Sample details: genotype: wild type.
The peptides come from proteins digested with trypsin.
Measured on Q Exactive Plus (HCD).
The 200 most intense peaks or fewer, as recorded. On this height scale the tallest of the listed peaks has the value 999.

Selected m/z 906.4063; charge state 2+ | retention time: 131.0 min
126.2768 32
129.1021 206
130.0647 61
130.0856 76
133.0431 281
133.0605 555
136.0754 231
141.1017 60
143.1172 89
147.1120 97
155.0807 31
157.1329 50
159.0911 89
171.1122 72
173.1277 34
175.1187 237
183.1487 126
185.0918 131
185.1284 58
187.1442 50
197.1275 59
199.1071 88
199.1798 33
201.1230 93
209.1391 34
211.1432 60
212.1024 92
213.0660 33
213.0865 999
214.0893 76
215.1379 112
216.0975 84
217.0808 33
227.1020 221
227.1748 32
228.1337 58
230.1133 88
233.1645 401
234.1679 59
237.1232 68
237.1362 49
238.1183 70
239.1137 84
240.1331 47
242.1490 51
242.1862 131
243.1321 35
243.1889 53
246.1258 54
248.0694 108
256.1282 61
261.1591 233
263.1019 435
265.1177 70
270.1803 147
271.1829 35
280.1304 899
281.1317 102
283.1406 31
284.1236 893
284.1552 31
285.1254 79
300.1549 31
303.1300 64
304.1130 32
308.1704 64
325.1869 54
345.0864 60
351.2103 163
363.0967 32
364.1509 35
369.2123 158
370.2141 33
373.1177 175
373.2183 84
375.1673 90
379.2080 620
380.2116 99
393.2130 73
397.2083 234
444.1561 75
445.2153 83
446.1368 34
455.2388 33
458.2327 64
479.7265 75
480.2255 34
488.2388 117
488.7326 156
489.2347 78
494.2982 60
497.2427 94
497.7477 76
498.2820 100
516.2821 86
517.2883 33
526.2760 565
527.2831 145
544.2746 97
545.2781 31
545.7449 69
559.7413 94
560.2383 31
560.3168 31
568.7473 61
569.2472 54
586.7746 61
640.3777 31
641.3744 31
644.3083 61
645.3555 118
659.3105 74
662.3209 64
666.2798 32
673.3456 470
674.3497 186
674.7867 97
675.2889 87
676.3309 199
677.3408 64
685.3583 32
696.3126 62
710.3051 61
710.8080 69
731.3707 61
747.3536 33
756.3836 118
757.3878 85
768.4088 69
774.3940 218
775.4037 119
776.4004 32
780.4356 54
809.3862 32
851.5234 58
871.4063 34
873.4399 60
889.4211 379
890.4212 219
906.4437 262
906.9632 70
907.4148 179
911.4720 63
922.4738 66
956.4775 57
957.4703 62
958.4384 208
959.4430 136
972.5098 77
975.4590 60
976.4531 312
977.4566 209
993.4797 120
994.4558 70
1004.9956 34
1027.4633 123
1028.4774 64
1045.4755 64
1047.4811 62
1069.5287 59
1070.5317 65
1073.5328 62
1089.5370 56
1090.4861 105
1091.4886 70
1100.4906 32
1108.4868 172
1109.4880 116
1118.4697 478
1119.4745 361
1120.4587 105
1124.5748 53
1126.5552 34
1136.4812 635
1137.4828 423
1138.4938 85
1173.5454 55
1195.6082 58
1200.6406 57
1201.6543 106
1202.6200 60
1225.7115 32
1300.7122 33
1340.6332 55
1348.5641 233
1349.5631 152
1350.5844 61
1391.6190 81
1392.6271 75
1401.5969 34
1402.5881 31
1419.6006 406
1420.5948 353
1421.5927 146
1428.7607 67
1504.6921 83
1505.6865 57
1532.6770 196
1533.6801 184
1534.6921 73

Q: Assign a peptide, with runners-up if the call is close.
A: AAHVFFTDSC[+57.0215]PDALFN - 98%

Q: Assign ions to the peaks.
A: 133.04: imm(C(cam)), 133.06: y(1), 157.13: internal-AL-CO, 185.09: internal-PD-CO, 185.13: internal-AL, 209.14: internal-HV-CO, 213.09: internal-PD, 214.09: internal-PD 13C, 217.08: internal-TD, 233.16: internal-LF-CO, 234.17: internal-LF-CO 13C, 237.14: internal-HV, 248.07: internal-SC[+57.0215], 261.16: internal-LF, 263.10: y(2)-NH3, 280.13: y(2), 281.13: y(2) 13C, 284.12: internal-PDA, 285.13: internal-PDA 13C, 300.15: internal-DAL, 304.11: internal-TDS, 308.17: internal-AHV, 345.09: internal-DSC[+57.0215]-H2O, 363.10: internal-DSC[+57.0215], 364.15: internal-FTD, 373.12: internal-C[+57.0215]PD, 379.21: b(4), 380.21: b(4) 13C, 393.21: y(3), 397.21: internal-PDAL, 444.16: internal-C[+57.0215]PDA, 445.22: b(8)(2+), 455.24: internal-AHVF, 479.73: b(9)-H2O(2+), 480.23: b(9)-H2O(2+) 13C, 488.73: b(9)(2+), 489.23: b(9)(2+) 13C, 498.28: a(5), 526.28: b(5), 527.28: b(5) 13C, 544.27: internal-PDALF, 545.28: internal-PDALF 13C, 559.74: b(10)-H2O(2+), 560.24: b(10)-H2O(2+) 13C, 568.75: b(10)(2+), 569.25: b(10)(2+) 13C, 645.36: a(6), 659.31: y(6)-NH3, 673.35: b(6), 674.35: b(6) 13C, 674.79: b(12)(2+), 675.29: b(12)(2+) 13C, 676.33: y(6), 710.31: b(13)(2+), 710.81: b(13)(2+) 13C, 756.38: b(7)-H2O, 757.39: b(7)-H2O 13C, 774.39: b(7), 775.40: b(7) 13C, 776.40: b(7) 13C2, 871.41: b(8)-H2O, 889.42: b(8), 890.42: b(8) 13C, 958.44: b(9)-H2O, 959.44: b(9)-H2O 13C, 976.45: b(9), 977.46: b(9) 13C, 1108.49: a(10), 1109.49: a(10) 13C, 1118.47: b(10)-H2O, 1119.47: b(10)-H2O 13C, 1136.48: b(10), 1137.48: b(10) 13C, 1138.49: b(10) 13C2, 1348.56: b(12), 1349.56: b(12) 13C, 1401.60: b(13)-H2O, 1402.59: b(13)-H2O 13C, 1419.60: b(13), 1420.59: b(13) 13C, 1421.59: b(13) 13C2, 1504.69: a(14), 1505.69: a(14) 13C, 1532.68: b(14), 1533.68: b(14) 13C, 1534.69: b(14) 13C2

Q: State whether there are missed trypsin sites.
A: No missed sites.

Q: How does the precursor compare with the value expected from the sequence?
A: Using the theoretical m/z of 906.4065, one obtains an error of -0.2 ppm.

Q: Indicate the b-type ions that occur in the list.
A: b4, b5, b6, b7, b8, b9, b10, b12, b13 and b14.